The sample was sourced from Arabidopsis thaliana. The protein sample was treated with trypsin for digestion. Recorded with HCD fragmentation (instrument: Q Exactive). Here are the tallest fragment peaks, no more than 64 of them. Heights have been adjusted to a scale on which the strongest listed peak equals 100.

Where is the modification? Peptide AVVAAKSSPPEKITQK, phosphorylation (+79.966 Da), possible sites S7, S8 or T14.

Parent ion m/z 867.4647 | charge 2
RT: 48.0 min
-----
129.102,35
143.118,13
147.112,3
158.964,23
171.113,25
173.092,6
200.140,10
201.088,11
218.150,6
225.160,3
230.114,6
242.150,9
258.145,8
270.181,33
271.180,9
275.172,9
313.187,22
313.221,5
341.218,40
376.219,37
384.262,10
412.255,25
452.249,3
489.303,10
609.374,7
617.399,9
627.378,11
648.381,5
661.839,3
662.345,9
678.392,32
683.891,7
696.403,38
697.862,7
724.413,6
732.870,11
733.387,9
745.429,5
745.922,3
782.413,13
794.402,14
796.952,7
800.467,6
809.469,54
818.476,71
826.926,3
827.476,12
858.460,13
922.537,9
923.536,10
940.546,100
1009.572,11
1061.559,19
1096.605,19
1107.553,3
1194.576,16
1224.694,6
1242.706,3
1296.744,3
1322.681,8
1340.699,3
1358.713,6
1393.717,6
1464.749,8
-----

The site is S8, and the peptide is written AVVAAKSS[Phospho]PPEKITQK. Looking at b(7) at 627.378 and y(9) at 1107.553, the match is with S8, not with S7. The observation of y(3) at 376.219, y(4) at 489.303 and y(8) at 940.546 is consistent with S8 and inconsistent with T14.

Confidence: 99%
Peaks accounted for:
147.112: y(1)
275.172: y(2)
376.219: y(3)
489.303: y(4)
617.399: y(5)
940.546: y(8)
1107.553: y(9)
1194.576: y(10)
1322.681: y(11)
661.839: y(11)(2+)
1393.717: y(12)
1464.749: y(13)
732.870: y(13)(2+)
782.413: y(14)(2+)
171.113: b(2)
270.181: b(3)
341.218: b(4)
412.255: b(5)
627.378: b(7)
1358.713: b(13)
794.402: b(15)(2+)
129.102: y(1)-H2O
258.145: y(2)-NH3
922.537: y(8)-H2O
1009.572: y(9)-H3PO4
1096.605: y(10)-H3PO4
1224.694: y(11)-H3PO4
683.891: y(13)-H3PO4(2+)
609.374: b(7)-H2O
696.403: b(8)-H3PO4
1340.699: b(13)-H2O
745.429: b(15)-H3PO4(2+)
143.118: a(2)
313.221: a(4)
384.262: a(5)
818.476: p-H3PO4(2+)
858.460: p-H2O(2+)
200.140: AK internal
230.114: TQ internal
242.150: VAA internal
452.249: PPEK internal
923.536: y(8)-H2O isotope